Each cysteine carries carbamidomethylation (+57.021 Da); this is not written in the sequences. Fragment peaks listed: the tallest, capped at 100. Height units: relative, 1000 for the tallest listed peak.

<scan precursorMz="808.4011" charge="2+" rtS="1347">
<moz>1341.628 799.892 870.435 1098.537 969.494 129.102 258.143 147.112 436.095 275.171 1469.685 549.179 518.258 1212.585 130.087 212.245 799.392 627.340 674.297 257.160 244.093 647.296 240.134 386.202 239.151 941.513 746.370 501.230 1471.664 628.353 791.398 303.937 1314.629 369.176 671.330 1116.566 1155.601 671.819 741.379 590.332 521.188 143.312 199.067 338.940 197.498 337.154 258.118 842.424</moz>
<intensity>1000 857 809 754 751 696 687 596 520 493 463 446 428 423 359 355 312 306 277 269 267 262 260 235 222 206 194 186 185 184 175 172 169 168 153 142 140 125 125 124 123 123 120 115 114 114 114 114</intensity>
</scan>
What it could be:
1. VRELENEVENEQK [almost certain, 99%]
Modifications: none
Explained intensity: 71%
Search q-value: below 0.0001
Source protein: Myosin-4 (Myh4, Q5SX39)
Residues: 1823-1835
Taxon: Mus musculus
Order not fixed by the main ion series: V1-E5
Fragment matches:
- 129.102: y1-H2O
- 130.087: y1-NH3
- 147.112: y1
- 239.151: b2-NH3
- 244.093: EN internal
- 257.160: y2-H2O
- 258.143: y2-NH3
- 275.171: y2
- 386.202: y3-H2O
- 501.230: y4-NH3
- 518.258: y4
- 627.340: b5
- 647.296: y5
- 671.330: b11(2+)
- 671.819: y11-H2O(2+)
- 741.379: b6
- 746.370: y6
- 799.392: precursor-H2O(2+)
- 799.892: precursor-NH3(2+)
- 870.435: b7
- 969.494: b8
- 1098.537: b9
- 1212.585: b10
- 1341.628: b11
- 1469.685: b12

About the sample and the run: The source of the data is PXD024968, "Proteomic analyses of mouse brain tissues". Sample species: Mus musculus. Enzyme: trypsin. Instrument: Q Exactive HF; fragmentation: HCD.